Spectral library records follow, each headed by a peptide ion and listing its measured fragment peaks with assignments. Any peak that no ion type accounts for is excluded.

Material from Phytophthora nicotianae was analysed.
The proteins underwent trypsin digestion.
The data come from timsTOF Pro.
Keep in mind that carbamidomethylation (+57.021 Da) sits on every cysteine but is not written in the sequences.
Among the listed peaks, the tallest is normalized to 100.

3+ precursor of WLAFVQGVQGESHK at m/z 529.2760
<peaks>
371.212 (6.43) "b_3"
413.217 (6.35) "internal QGVQ"
476.739 (11.21) "y_9-17^2"
485.245 (6.87) "y_9^2"
500.256 (12.11) "y_4"
518.282 (9.37) "b_4"
523.604 (25.37) "p-17^3"
557.271 (39.79) "y_5"
599.326 (6.48) "b_5-18"
617.346 (17.69) "b_5"
667.317 (7.26) "y_6-18"
668.309 (34.08) "y_6-17"
685.330 (74.71) "y_6"
691.859 (8.47) "y_13-17^2"
700.377 (21.50) "y_13^2"
728.375 (15.53) "b_6-17"
784.397 (32.01) "y_7"
802.442 (9.06) "b_7"
841.419 (75.39) "y_8"
952.450 (22.72) "y_9-17"
969.476 (38.40) "y_9"
1068.560 (19.46) "y_10"
1215.614 (37.87) "b_11"
1286.654 (100.00) "y_12"
</peaks>
Probability: 99%

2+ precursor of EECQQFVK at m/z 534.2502
<peaks>
246.181 (5.48) "y_2"
393.253 (14.29) "y_3"
521.310 (26.73) "y_4"
529.173 (8.47) "b_4-18"
632.344 (30.64) "y_5-17"
649.368 (40.99) "y_5"
657.240 (24.06) "b_5-18"
675.246 (4.20) "b_5"
792.376 (6.02) "y_6-17"
804.297 (20.28) "b_6-18"
809.398 (100.00) "y_6"
822.308 (2.69) "b_6"
</peaks>
Probability: 99%

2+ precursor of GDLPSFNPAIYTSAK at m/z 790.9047
<peaks>
286.139 (1.59) "b_3"
383.193 (1.45) "b_4"
406.230 (1.53) "y_4"
446.205 (2.26) "internal PSFN"
569.295 (6.84) "y_5"
617.294 (1.88) "b_6"
682.381 (2.35) "y_6"
703.340 (1.39) "a_7"
714.317 (1.82) "b_7-17"
731.335 (4.85) "b_7"
753.416 (1.45) "y_7"
850.470 (23.12) "y_8"
964.512 (11.35) "y_9"
1012.510 (1.08) "b_10"
1111.582 (5.80) "y_10"
1198.616 (7.28) "y_11"
1295.665 (100.00) "y_12"
1408.751 (12.94) "y_13"
1580.801 (9.30) "p"
</peaks>
Probability: 99%

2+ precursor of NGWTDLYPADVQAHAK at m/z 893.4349
<peaks>
358.153 (3.89) "b_3"
554.307 (1.39) "y_5"
557.205 (1.77) "b_5-17"
574.227 (3.96) "b_5"
653.382 (2.27) "y_6"
659.320 (5.84) "a_6"
669.301 (1.47) "b_6-18"
670.291 (5.24) "b_6-17"
687.313 (8.24) "b_6"
768.400 (2.79) "y_7"
822.381 (5.14) "a_7"
832.377 (2.16) "b_7-18"
833.348 (6.96) "b_7-17"
839.429 (1.41) "y_8"
850.372 (12.67) "b_7"
919.481 (1.43) "y_9-17"
936.490 (42.29) "y_9"
1099.560 (14.56) "y_10"
1212.650 (3.17) "y_11"
1327.663 (4.78) "y_12"
1428.714 (9.78) "y_13"
1614.793 (3.34) "y_14"
1785.858 (100.00) "p"
</peaks>
Probability: 99%